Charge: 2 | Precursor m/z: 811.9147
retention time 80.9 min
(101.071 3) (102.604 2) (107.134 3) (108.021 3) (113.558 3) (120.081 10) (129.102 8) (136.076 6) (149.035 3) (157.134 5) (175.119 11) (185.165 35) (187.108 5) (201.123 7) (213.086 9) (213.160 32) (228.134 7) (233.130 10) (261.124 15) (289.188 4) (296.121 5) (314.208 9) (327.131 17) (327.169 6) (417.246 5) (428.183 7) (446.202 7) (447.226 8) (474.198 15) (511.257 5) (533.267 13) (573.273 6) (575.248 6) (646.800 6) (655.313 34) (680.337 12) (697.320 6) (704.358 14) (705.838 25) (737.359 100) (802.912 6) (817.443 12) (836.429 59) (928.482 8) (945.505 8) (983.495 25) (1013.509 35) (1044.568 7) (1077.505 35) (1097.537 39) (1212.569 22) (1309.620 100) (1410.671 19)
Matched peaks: 120.081 imm(F); 175.119 y1; 185.165 a2; 201.123 internal VT; 213.086 internal PD; 213.160 b2; 314.208 b3; 327.131 internal PDN; 474.198 internal PDNF; 533.267 y5; 646.800 y12-17^2; 655.313 y12^2; 680.337 y6; 697.320 y13-17^2; 705.838 y13^2; 737.359 y7; 802.912 precursor-18^2; 836.429 y8; 983.495 y9; 1097.537 y10; 1212.569 y11; 1309.620 y12; 1410.671 y13
Sequence: LVTPDNFVGFSEAAR
How sure: confident
Mods: none | Mass error: +3.0 ppm | Intensity explained: 71% | Backbone bonds with an ion: 10 of 14 | Protein match: Vesicle-fusing ATPase (TGME49_318510, A0A125YPA6) | Organism: Toxoplasma gondii | Precursor neutral mass: 1621.815 Da
Apparently also in the isolation window: ALFNLTM[Oxidation]QQPTQVQLSAEQAAK, charge 3, m/z 811.75; its peaks: 289.188 y3; 417.246 y4; 704.358 y7; 817.443 y8; 945.505 y9; 1044.568 y10

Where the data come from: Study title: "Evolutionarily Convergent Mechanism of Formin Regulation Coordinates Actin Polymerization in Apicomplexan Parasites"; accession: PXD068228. organism=Toxoplasma gondii ME49. The sample: strain: ME49; extract: in-gel tryptic digest. Peptides were generated by digestion with trypsin. Data acquired on Orbitrap Eclipse.